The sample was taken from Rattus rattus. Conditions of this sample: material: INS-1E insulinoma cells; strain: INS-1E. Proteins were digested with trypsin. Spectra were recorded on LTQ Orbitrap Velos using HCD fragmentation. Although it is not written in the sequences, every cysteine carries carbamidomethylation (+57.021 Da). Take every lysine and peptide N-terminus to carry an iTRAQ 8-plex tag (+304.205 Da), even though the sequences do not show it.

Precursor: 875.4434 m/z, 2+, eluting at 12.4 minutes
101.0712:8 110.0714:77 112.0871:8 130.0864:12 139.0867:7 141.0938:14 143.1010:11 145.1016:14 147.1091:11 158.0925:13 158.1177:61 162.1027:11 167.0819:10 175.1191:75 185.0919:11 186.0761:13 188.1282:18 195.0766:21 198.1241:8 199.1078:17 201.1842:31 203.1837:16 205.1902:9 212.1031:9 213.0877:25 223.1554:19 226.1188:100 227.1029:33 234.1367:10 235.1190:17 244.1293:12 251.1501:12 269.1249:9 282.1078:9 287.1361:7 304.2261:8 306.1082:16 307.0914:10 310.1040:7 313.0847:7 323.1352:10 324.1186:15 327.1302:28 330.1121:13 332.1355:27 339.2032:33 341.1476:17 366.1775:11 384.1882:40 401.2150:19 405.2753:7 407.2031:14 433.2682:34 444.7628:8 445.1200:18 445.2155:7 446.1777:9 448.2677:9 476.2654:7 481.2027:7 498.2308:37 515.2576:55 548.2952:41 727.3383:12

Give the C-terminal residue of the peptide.
Residue: arginine (R).

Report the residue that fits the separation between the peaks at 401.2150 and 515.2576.
The two peaks differ by 114.0426; this matches asparagine (N), residue mass 114.0429.

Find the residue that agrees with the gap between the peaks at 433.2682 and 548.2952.
With a residue mass of 115.0269, aspartate (D) matches the gap of 115.0270.

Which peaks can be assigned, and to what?
175.1191: y1 +R, 401.2150: y3 +PE, 515.2576: y4 +N, 727.3383: y6 +PD, 433.2682: b1 +Q, 548.2952: b2 +D, 158.0925: y1-NH3, 287.1361: y2-NH3, 384.1882: y3-NH3, 498.2308: y4-NH3, 405.2753: a1, 327.1302: int. PDN, 339.2032: int. PQL, 341.1476: int. DPQ, 476.2654: int. PQLH, 101.0712: immonium Q, 110.0714: immonium H, 112.0871: immonium R-NH3

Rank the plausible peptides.
QDPQLHPDNPER
Chance of being right: 0.99

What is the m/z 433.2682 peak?
Ion: b1. m/z: 433.2682. Corresponds to the first residue (Q), charge 1+.

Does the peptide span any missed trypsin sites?
No, none.

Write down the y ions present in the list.
y1, y3, y4 and y6.